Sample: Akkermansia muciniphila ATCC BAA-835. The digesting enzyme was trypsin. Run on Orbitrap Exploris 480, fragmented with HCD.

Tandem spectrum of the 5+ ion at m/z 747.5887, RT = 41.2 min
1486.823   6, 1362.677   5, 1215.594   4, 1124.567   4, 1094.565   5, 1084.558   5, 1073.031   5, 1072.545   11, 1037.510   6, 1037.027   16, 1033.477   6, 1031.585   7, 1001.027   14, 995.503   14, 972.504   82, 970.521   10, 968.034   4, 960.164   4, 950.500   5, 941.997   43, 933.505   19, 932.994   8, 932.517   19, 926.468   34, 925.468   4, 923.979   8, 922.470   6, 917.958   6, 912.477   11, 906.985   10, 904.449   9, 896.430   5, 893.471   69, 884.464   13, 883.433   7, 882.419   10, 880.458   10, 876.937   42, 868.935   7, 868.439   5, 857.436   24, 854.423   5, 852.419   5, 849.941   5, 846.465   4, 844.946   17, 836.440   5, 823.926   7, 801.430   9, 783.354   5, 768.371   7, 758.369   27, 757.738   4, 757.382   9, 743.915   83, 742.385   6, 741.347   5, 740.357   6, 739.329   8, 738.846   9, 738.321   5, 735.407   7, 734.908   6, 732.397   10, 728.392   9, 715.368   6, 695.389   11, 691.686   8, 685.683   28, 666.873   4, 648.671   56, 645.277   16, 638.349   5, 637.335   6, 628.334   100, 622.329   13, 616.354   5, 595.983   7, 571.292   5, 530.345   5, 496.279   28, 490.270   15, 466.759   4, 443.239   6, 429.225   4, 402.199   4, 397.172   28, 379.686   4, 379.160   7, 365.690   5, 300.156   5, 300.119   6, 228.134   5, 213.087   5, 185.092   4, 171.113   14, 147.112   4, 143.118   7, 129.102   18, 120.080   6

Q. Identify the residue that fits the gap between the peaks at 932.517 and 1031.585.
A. The interval measures 99.068 and matches valine (V), residue mass 99.068.

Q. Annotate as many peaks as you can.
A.
m/z 147.112: y1+ +K
m/z 530.345: y4+ +RNL
m/z 732.397: y6+ +SD
m/z 932.517: y8+ +SL
m/z 466.759: y8++
m/z 1031.585: y9+ +V
m/z 616.354: y11++ +SL
m/z 666.873: y12++ +T
m/z 695.389: y13++ +G
m/z 1486.823: y14+ +P
m/z 743.915: y14++
m/z 496.279: y14+++
m/z 801.430: y15++ +D
m/z 844.946: y16++ +S
m/z 893.471: y17++ +P
m/z 595.983: y17+++
m/z 941.997: y18++ +P
m/z 628.334: y18+++
m/z 402.199: b4+
m/z 758.369: b7+ +QDI
m/z 379.686: b7++
m/z 857.436: b8+ +V
m/z 429.225: b8++
m/z 970.521: b9+ +L
m/z 1084.558: b10+ +N
m/z 1215.594: b11+ +M
m/z 1362.677: b12+ +F
m/z 876.937: b15++ +KFD
m/z 926.468: b16++ +V
m/z 129.102: y1-H2O+
m/z 715.368: y6-NH3+
m/z 734.908: y14-H2O++
m/z 735.407: y14-NH3++
m/z 884.464: y17-H2O++
m/z 932.994: y18-H2O++
m/z 740.357: b7-H2O+
m/z 741.347: b7-NH3+
m/z 917.958: b16-NH3++
m/z 185.092: internal PS
m/z 213.087: internal DP
m/z 228.134: internal LN
m/z 300.119: internal PSD
m/z 397.172: internal PPSD
m/z 490.270: internal KFDV
m/z 120.080: imm. F

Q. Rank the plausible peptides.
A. SGKEQDIVLNMFKFDVPPSDPGTSLVSLSDRNLK, almost certain